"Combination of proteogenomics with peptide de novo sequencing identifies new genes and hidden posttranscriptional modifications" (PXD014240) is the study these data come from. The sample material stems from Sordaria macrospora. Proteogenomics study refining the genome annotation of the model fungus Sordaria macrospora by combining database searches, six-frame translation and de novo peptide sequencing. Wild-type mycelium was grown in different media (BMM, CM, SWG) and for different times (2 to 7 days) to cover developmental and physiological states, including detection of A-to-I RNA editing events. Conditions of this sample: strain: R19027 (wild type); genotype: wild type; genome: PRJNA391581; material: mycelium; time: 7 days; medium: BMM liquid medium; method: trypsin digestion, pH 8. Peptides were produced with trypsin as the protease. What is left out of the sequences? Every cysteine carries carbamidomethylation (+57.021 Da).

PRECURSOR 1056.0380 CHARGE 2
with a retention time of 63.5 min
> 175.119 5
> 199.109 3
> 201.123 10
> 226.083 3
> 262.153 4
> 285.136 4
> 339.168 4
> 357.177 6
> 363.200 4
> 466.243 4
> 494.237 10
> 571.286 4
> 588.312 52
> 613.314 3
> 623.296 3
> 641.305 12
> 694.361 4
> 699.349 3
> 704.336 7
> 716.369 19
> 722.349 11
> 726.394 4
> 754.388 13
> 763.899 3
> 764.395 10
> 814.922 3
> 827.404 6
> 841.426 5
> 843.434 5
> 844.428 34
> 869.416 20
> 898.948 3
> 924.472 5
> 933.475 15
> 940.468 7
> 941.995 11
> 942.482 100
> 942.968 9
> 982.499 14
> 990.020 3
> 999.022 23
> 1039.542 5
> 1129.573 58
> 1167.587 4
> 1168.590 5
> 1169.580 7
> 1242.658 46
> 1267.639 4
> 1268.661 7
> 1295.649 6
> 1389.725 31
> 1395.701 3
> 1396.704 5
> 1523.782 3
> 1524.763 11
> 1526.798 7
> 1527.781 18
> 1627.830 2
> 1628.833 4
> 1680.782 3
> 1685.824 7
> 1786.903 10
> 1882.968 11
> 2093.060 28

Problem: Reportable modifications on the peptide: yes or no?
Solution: No modification to report.

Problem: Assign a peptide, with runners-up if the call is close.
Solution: DIPTGTHFLWVQQPGATSR
ID confidence: 99%

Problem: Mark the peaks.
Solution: 175.119 y1, 199.109 internal PT, 201.123 a2, 262.153 y2, 285.136 internal HF, 357.177 internal PTGT, 363.200 y3, 494.237 internal PTGTH, 571.286 y6-NH3, 588.312 y6, 613.314 y11-NH3 2+, 641.305 internal PTGTHF, 699.349 y7-NH3, 704.336 b7-H2O, 716.369 y7, 722.349 b7, 763.899 y13 2+, 827.404 y8-NH3, 841.426 a8, 844.428 y8, 869.416 b8, 933.475 y17-NH3 2+, 941.995 y17 2+, 982.499 b9, 990.020 y18-NH3 2+, 1129.573 y10, 1168.590 b10, 1242.658 y11, 1267.639 b11, 1389.725 y12, 1395.701 b12, 1523.782 b13, 1526.798 y13, 1627.830 y14, 1628.833 y14 isotope, 1882.968 y17

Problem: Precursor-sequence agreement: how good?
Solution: Calc. m/z 1056.0371, error +0.9 ppm.

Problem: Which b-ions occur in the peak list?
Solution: b7, b8, b9, b10, b11, b12 and b13.

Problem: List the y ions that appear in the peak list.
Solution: y1, y2, y3, y6, y7, y8, y10, y11, y12, y13, y14 and y17.